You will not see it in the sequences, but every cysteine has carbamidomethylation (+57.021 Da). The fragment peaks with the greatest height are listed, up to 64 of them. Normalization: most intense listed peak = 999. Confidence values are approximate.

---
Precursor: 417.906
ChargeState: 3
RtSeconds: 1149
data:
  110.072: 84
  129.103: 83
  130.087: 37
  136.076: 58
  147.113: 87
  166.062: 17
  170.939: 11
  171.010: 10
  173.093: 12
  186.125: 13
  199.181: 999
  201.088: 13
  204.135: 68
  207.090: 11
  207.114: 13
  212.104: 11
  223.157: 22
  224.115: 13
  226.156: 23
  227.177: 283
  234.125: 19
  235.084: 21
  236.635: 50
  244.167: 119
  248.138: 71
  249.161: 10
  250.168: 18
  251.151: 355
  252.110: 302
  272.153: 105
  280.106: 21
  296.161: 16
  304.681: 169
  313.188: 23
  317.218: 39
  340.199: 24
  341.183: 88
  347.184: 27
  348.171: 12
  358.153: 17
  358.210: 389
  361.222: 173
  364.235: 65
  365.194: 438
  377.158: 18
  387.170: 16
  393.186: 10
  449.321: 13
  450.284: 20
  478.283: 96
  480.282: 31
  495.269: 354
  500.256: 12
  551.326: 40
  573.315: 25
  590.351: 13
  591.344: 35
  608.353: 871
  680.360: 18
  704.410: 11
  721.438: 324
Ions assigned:
147.113,y1 +K
244.167,y2 +P
608.353,y5 +HNL
304.681,y5++
721.438,y6 +L
361.222,y6++
186.125,b3++ +TRL
129.103,y1-H2O
130.087,y1-NH3
226.156,y2-H2O
704.410,y6-NH3
365.194,LHN internal
478.283,LHNL internal
110.072,immonium H
Matches:
1. TRLCLHNLPK [90%]
2. TRLCLHLNPK [5%]
The peaks leave doubt about the order of one residue pair.
Modified residues: only the fixed ones; Elemental formula: C54H94N18O14S; Share of listed intensity explained: 40%; Bonds covered: 5 of 9; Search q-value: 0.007; Source protein: RNA-binding protein 28 (RBM28, Q9NW13); Location: 487-496; Taxon: Homo sapiens; Measured neutral mass: 1250.696 Da

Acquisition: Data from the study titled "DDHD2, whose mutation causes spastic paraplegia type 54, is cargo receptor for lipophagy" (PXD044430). Origin (species): Homo sapiens. Sample conditions: strain: 293T; material: cell lysate; genotype: FLAG-DDHD2 overexpression; treatment: oleic acid; extract: anti-FLAG immunoprecipitation. Digestion was done with trypsin. Note that the data were acquired on Orbitrap Fusion Lumos with HCD fragmentation.